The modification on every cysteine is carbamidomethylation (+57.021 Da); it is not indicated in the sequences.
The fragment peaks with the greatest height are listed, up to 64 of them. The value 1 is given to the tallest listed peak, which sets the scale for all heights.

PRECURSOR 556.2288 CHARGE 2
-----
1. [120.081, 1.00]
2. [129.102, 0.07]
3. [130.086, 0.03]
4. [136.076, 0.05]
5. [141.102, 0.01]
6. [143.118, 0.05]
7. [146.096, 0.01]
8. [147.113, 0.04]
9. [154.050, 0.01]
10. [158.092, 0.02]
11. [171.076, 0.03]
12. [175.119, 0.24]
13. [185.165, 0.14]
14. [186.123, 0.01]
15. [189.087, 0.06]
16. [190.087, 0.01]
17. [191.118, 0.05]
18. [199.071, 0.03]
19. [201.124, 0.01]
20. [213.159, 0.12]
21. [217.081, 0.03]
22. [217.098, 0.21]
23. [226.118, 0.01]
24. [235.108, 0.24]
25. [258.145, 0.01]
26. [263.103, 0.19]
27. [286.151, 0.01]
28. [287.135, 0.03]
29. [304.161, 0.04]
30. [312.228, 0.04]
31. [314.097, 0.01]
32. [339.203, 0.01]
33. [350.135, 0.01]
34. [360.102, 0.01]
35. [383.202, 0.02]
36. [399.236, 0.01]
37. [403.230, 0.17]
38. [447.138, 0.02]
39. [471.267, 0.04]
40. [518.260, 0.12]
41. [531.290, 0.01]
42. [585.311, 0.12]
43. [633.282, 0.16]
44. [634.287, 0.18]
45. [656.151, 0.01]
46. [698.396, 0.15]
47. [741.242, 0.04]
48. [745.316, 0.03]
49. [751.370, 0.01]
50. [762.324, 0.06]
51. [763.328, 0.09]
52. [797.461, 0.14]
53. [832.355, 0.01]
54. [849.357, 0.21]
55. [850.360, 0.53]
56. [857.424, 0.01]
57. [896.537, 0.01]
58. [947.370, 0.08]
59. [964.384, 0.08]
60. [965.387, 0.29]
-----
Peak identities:
120.081: F immonium
158.092: y1-NH3
175.119: y1
189.087: int(SE-CO)
199.071: int(SE-H2O)
217.081: int(SE)
235.108: a2
263.103: b2
286.151: y2-H2O
287.135: y2-NH3
304.161: y2
350.135: b3
360.102: int(EDD)
403.230: y3
447.138: int(DSED)
518.260: y4
633.282: y5
762.324: y6
849.357: y7
964.384: y8
Sequences that fit:
  FDSEDDVER: 99%
Mods: none
Monoisotopic mass: 1110.4465 Da
Error: -3.1 ppm
Share of listed intensity explained: 50%
Backbone bonds with an ion: 8 of 8
Measured neutral mass: 1110.443 Da

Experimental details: Proteins were subjected to digestion with trypsin. Instrument: Q Exactive Plus, HCD.